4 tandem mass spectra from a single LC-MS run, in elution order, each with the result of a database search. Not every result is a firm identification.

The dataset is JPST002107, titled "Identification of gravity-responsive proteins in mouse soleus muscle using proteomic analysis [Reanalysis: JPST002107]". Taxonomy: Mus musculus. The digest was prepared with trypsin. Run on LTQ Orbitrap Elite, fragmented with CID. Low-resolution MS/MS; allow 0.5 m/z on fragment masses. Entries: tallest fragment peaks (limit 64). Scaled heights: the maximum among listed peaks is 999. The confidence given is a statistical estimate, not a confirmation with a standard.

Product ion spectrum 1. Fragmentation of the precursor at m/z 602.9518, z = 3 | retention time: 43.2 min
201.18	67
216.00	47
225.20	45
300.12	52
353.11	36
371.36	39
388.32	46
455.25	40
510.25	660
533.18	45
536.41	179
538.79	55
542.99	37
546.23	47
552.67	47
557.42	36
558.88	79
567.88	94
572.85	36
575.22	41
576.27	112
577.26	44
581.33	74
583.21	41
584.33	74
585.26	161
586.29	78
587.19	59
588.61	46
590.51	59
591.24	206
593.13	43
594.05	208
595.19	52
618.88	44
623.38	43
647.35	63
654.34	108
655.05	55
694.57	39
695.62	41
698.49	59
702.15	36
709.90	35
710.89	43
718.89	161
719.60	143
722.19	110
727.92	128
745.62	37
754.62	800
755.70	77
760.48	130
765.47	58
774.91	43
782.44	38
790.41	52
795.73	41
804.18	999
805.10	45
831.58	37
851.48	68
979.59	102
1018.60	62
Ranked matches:
1. AEVAESKC(cam)GDLEEELK (99%)
Modifications: carbamidomethylation on C8 | Molecular formula: C74H123N19O31S | Cleavages seen: 6 of 15 | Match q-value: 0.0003 | Source protein: Tropomyosin beta chain (Tpm2, P58774) | Position in protein: 183-198 | Organism: Mus musculus
Peak annotations: 647.35 [y5], 760.48 [y6], 654.34 [y11++], 718.89 [y12++], 754.62 [y13++], 804.18 [y14++], 536.41 [y14+++], 201.18 [b2], 300.12 [b3]

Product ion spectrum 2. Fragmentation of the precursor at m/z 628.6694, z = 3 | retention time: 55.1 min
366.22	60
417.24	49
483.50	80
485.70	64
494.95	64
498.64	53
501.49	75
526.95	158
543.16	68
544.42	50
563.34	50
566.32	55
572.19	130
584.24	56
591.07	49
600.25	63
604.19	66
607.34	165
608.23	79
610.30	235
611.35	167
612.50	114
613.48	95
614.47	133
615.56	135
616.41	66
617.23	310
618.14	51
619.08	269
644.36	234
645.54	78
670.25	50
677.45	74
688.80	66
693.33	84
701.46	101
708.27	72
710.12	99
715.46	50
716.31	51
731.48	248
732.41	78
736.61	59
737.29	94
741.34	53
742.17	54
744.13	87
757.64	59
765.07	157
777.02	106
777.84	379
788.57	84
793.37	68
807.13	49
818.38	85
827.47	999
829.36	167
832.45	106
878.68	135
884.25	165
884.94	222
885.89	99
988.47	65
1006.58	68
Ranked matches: no peptide assigned

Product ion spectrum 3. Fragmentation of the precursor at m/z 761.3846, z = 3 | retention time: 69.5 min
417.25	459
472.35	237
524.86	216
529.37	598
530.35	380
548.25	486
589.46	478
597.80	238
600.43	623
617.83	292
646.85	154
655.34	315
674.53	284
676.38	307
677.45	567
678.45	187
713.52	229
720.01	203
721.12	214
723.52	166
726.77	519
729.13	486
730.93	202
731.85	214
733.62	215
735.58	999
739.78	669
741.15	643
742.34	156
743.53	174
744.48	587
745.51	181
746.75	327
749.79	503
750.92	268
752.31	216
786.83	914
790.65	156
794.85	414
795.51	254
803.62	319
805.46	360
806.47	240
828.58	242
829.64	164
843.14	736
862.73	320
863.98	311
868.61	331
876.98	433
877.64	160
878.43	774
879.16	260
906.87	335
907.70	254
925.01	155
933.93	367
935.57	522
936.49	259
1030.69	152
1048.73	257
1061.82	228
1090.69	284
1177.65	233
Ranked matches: no reliable match

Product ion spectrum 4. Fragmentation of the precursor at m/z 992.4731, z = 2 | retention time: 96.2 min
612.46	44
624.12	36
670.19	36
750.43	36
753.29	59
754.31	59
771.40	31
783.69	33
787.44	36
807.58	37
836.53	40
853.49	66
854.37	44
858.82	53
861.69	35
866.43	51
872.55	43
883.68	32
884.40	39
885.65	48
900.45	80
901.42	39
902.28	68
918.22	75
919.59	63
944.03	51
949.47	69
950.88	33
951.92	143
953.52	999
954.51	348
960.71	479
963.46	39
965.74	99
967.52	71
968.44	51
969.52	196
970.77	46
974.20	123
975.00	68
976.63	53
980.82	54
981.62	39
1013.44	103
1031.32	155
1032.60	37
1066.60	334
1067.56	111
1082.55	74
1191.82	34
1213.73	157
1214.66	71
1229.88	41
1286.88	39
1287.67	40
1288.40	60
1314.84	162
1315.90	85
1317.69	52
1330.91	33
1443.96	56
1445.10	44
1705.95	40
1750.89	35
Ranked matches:
1. MM(ox)DFETFLPMLQHISK (65%)
2. M(ox)MDFETFLPMLQHISK (35%)
Same sequence; the site is what is uncertain.
Source protein: Myosin light chain 3 (Myl3, P09542) | Position in protein: 117-132 | Organism: Mus musculus
Peak annotations (first sequence): 612.46 [y5], 953.52 [y8], 1066.60 [y9], 1213.73 [y10], 1314.84 [y11], 1443.96 [y12], 1705.95 [y14], 853.49 [y14++], 670.19 [b5], 771.40 [b6], 1031.32 [b8], 1750.89 [b14], 753.29 [b6-H2O], 900.45 [b7-H2O], 1013.44 [b8-H2O], 901.42 [b7-H2O M+1], 954.51 [y8 M+1], 1067.56 [y9 M+1], 1214.66 [y10 M+1], 1315.90 [y11 M+1], 1445.10 [y12 M+1]